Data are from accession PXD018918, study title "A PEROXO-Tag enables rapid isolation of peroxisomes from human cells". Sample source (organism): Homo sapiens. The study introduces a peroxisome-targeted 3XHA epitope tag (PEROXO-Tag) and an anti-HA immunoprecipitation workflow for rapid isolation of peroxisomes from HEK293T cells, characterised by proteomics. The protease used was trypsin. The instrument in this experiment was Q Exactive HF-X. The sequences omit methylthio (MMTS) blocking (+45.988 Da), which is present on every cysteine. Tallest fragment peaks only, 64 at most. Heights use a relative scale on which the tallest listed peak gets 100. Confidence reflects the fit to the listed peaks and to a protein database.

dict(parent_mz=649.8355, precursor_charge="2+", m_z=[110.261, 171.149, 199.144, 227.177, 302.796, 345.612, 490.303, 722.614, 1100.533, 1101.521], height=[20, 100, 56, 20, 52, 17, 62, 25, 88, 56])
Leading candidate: VVACNLYPFVK
Probability: 0.60
Runners-up: -
Interpreted peaks: y4 = 490.30; y9 = 1100.53; b2 = 199.14; a2 = 171.15